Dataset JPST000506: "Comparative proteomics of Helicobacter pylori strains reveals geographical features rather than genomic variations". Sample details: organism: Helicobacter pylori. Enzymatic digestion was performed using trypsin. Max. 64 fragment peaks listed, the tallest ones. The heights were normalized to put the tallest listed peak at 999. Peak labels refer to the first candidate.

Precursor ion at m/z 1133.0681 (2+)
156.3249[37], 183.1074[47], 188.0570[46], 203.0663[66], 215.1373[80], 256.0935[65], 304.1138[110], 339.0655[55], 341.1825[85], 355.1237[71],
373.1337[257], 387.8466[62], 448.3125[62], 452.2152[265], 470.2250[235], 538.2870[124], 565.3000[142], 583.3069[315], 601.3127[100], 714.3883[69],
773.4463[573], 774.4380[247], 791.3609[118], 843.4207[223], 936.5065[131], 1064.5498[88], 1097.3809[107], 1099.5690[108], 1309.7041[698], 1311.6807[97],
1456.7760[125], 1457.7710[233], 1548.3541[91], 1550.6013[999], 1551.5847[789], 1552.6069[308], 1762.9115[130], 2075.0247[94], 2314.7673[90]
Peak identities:
y6	773.4463
y7	936.5065
y8	1099.5690
y10	1309.7041
y11	1456.7760
b2	203.0663
b3	304.1138
b4-H2O	373.1337
b8-H2O	791.3609
Sequences that fit:
#1 SDTSITGFFPIYYPWMIVK (probable, 90%)
Modified residues: none
Formula: C111H157N21O28S
Intensity explained: 29%
Order not fixed by the main ion series: S1-D2, S4-F8, P10-I11, P14-K19